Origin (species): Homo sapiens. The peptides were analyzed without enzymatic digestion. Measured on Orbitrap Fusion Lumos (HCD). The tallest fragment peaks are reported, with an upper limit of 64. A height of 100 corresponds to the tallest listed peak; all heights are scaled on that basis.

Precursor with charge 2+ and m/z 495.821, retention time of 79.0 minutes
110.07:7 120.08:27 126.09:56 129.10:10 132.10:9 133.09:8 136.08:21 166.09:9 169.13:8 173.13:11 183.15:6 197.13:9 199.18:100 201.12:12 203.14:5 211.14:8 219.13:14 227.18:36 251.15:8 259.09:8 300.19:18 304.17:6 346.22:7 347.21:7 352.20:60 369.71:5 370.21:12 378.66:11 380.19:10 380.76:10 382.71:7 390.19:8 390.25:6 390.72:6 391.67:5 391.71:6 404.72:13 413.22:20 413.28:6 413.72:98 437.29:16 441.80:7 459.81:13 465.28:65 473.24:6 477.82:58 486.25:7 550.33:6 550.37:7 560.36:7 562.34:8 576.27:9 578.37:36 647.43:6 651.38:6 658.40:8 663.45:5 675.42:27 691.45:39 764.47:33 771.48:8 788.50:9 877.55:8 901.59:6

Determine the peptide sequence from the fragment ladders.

A neutral mass of 989.627 Da follows from the precursor at m/z 495.821 with charge 2+.

y ladder from the C-terminus, baseline water + proton = 19.018:
y2 203.14: +184.12 = perhaps A + L/I (order unknown)
y3 300.19: +97.05 = P
y4 413.28: +113.09 = L/I
y5 550.33: +137.05 = H
y6 651.38: +101.05 = T
y7 764.47: +113.09 = L/I
y8 877.55: +113.08 = L/I
From the end of the y ladder to the whole peptide (MH+): 113.08 = L/I

b series read N-terminus first; origin at a proton (1.007):
b2 227.18: +226.17 = maybe L/I + L/I
b 578.37: +351.19 = a stretch that the mass alone does not identify
b 691.45: +113.08 = L/I
b 788.50: +97.05 = P
b 901.59: +113.09 = L/I
MH+ minus water minus the last b ion: 71.03 = A

We match the spectrum to LLLTHLPLA, calculated mass 989.627 Da. The masses do not tell L from I, so that choice is not read from the ladders.

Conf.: very strong
Interpreted peaks:
110.07 immonium H
199.18 a2
203.14 y2
227.18 b2
300.19 y3
352.20 LTH internal
413.28 y4
465.28 LLTH internal
550.33 y5
550.37 a5
560.36 b5-H2O
578.37 b5
651.38 y6
663.45 a6
691.45 b6
764.47 y7
788.50 b7
877.55 y8
901.59 b8